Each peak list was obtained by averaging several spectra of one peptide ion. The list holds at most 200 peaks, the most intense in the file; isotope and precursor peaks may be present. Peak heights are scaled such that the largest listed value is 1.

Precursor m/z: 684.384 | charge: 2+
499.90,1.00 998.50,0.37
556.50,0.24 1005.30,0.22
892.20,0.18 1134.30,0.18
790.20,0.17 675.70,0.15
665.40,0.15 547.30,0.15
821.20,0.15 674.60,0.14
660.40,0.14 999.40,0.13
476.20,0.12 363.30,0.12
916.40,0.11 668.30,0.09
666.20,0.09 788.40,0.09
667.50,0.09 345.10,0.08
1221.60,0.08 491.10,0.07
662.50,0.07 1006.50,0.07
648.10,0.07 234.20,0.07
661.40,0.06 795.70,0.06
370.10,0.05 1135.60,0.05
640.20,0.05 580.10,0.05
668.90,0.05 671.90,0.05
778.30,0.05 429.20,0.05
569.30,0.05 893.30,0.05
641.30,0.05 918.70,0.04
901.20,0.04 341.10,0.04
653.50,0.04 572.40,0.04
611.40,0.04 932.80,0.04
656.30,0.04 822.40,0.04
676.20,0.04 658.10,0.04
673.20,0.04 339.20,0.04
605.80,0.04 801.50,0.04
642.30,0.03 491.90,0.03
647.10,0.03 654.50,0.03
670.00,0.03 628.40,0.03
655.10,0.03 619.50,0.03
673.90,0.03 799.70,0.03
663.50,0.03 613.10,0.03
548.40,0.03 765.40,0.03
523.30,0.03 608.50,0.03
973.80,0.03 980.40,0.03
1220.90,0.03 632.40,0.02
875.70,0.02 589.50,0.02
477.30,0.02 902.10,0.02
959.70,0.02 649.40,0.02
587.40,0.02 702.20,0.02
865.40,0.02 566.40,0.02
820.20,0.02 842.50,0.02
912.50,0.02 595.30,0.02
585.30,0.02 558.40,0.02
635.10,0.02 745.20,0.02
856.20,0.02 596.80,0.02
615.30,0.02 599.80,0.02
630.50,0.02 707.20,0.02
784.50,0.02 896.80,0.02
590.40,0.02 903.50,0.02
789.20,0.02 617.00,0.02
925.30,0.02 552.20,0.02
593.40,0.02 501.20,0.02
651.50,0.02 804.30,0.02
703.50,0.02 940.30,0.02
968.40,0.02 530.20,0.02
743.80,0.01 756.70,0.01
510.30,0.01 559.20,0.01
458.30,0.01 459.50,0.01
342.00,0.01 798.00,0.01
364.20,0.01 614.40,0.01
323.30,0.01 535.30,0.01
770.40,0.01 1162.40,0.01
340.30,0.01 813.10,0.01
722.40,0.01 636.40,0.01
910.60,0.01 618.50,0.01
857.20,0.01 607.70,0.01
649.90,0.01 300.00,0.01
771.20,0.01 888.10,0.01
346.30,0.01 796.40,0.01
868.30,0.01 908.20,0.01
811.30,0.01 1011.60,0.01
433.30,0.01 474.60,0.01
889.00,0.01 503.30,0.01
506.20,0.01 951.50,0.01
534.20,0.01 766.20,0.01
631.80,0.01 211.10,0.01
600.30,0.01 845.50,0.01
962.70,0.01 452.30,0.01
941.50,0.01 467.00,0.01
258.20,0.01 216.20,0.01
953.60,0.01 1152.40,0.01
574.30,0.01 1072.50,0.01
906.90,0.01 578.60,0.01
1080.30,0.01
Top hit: C[+39.9949]LLPLQLALESK (99%)
Mods: cyclised carbamidomethylation on C1 | Monoisotopic mass: 1366.7530 Da | Share of listed intensity explained: 43% | Order taken from the database: C1-L2, P4-L5
Peak annotations:
ion	m/z
y2+	234.20
y3+	363.30
y4+	476.20
y5+	547.30
y6+	660.40
y7+	788.40
y9+	998.50
y9++	499.90
y10++	556.50
b3+	370.10
b7+	821.20
b8+	892.20
b9+	1005.30
b11+	1221.60
y3-H2O+	345.10
y3+ 13C	364.20
y4+ 13C	477.30
y5+ 13C	548.40
y6+ 13C	661.40
b8+ 13C	893.30
y9+ 13C	999.40

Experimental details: Sample source (organism): Rattus norvegicus. Which fragmentation method? CID. Fragments were measured at unit resolution, so match them within 0.5 m/z.